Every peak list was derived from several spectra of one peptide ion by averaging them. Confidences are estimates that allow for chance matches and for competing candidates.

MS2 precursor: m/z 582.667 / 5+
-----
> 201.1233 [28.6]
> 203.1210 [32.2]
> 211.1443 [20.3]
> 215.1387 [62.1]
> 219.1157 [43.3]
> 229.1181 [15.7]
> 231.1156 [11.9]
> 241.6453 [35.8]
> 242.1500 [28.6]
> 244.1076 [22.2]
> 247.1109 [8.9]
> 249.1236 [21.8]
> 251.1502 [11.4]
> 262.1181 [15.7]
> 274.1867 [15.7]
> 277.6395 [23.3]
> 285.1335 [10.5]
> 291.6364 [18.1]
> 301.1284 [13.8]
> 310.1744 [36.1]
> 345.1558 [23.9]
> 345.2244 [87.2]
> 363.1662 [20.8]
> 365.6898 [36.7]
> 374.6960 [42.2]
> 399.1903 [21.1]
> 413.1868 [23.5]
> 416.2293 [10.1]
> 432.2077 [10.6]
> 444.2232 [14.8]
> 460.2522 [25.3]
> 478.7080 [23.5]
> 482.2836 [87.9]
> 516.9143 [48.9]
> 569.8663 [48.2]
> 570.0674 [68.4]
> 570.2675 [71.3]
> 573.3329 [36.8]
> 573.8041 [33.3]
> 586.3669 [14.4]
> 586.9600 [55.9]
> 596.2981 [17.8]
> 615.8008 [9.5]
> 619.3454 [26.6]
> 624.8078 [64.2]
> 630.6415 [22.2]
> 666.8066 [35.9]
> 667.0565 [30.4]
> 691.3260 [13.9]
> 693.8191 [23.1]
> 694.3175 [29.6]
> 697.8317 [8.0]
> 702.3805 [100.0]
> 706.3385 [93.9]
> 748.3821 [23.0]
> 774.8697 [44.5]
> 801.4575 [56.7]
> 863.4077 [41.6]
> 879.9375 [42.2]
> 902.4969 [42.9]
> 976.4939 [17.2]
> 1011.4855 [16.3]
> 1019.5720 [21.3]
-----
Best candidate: MVDFHGWM[+15.9949]MPLHYGSQIDEHHAVR
Conf.: about even, 40%
Could also be: MVDFHGWMM[+15.9949]PLHYGSQIDEHHAVR, less likely, 30%; M[+15.9949]VDFHGWMMPLHYGSQIDEHHAVR, less likely, 25%
Source protein: Aminomethyltransferase (gcvT, P27248)
Protein positions: 18-41
Fragment ions for the leading candidate:
- y2 +VR, 274.1867
- y3 +A, 345.2244
- y4 +H, 482.2836
- y4^2+, 241.6453
- y5 +H, 619.3454
- y5^2+, 310.1744
- y6 +E, 748.3821
- y6^2+, 374.6960
- y7 +D, 863.4077
- y7^2+, 432.2077
- y8 +I, 976.4939
- y10^2+ +SQ, 596.2981
- y11^2+ +G, 624.8078
- y12^2+ +Y, 706.3385
- y13^2+ +H, 774.8697
- y13^3+, 516.9143
- y15^2+ +PL, 879.9375
- y15^3+, 586.9600
- y16^3+ +M, 630.6415
- b2 +MV, 231.1156
- y6-H2O^2+, 365.6898
- y11-H2O^2+, 615.8008
- y12-NH3^2+, 697.8317
- a2, 203.1210
- prec-CH4SO^5+, 569.8663
- int(ID-CO), 201.1233
- int(PL), 211.1443
- int(ID), 229.1181
- int(QI), 242.1500
- int(GW), 244.1076
- int(LH), 251.1502
- int(FH), 285.1335
- int(HY), 301.1284
- prec-CH4SO^5+ 13C, 570.0674
- prec-CH4SO^5+ 13C2, 570.2675

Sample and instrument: Sample origin: Escherichia coli. Frag. method: HCD.